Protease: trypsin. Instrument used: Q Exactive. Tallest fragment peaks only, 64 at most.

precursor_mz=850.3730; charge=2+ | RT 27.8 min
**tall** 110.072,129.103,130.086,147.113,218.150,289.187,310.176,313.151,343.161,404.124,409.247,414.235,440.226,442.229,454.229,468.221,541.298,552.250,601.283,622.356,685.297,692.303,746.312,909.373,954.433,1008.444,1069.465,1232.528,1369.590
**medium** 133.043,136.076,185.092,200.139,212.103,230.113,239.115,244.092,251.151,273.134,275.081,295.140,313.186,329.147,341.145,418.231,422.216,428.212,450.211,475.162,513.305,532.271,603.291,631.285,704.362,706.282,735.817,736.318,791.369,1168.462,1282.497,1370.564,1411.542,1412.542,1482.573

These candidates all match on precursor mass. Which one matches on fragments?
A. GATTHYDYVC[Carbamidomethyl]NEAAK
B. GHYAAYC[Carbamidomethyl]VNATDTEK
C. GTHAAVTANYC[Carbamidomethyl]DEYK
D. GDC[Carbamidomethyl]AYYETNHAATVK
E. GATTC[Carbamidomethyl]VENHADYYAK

Option A.

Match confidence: 99%
Fragment ions: 147.113 = y1+ | 218.150 = y2+ | 289.187 = y3+ | 418.231 = y4+ | 532.271 = y5+ | 692.303 = y6+ | 791.369 = y7+ | 954.433 = y8+ | 1069.465 = y9+ | 1232.528 = y10+ | 1369.590 = y11+ | 685.297 = y11++ | 735.817 = y12++ | 230.113 = b3+ | 468.221 = b5+ | 631.285 = b6+ | 746.312 = b7+ | 909.373 = b8+ | 1008.444 = b9+ | 1168.462 = b10+ | 1282.497 = b11+ | 1411.542 = b12+ | 706.282 = b12++ | 1482.573 = b13+ | 129.103 = y1-H2O+ | 130.086 = y1-NH3+ | 200.139 = y2-H2O+ | 212.103 = b3-H2O+ | 313.151 = b4-H2O+ | 450.211 = b5-H2O+ | 440.226 = a5+ | 603.291 = a6+ | 239.115 = int(TH) | 244.092 = int(NE) | 275.081 = int(C[Carbamidomethyl]N) | 404.124 = int(C[Carbamidomethyl]NE) | 475.162 = int(C[Carbamidomethyl]NEA) | 110.072 = imm. H | 133.043 = imm. C(cam) | 136.076 = imm. Y | 736.318 = y12++ iso1 | 1412.542 = b12+ iso1